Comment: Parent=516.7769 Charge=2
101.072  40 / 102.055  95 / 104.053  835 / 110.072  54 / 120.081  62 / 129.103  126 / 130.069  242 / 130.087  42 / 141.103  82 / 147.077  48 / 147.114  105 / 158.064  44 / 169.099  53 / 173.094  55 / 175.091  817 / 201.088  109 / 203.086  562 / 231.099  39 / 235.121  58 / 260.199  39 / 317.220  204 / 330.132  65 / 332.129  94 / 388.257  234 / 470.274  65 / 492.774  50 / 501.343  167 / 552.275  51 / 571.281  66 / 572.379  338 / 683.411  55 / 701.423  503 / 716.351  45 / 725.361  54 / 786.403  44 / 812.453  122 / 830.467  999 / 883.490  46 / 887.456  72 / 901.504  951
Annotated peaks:
m/z 147.114: y1+ +K
m/z 260.199: y2+ +L
m/z 317.220: y3+ +G
m/z 388.257: y4+ +A
m/z 501.343: y5+ +L
m/z 572.379: y6+ +A
m/z 701.423: y7+ +E
m/z 830.467: y8+ +E
m/z 901.504: y9+ +A
m/z 203.086: b2+ +MA
m/z 332.129: b3+ +E
m/z 129.103: y1-H2O+
m/z 130.087: y1-NH3+
m/z 683.411: y7-H2O+
m/z 812.453: y8-H2O+
m/z 883.490: y9-H2O+
m/z 175.091: a2+
m/z 173.094: AE-CO internal
m/z 201.088: AE internal
m/z 330.132: AEE internal
m/z 102.055: imm E
m/z 104.053: imm M
Candidates: {"MAEEALAGLK": "confident, 99%"}
Modified residues: none; Error: +6.9 ppm; Explained intensity: 85%; Bonds covered: 9 of 9; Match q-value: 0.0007

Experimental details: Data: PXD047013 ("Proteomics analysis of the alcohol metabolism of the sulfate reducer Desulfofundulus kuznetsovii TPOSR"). Source species: Desulfofundulus sp. TPOSR. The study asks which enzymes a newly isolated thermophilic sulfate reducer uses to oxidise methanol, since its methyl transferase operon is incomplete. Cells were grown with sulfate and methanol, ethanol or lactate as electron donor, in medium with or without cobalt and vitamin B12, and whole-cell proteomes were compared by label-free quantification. Recorded for this sample: strain: TPOSR (DSM 110707); genome: GCF_011393055.1; material: cells; treatment: methanol (20 mM) as electron donor; time: mid-exponential phase. The proteins underwent trypsin digestion. MS2 spectra: HCD, acquired on Orbitrap Exploris 480.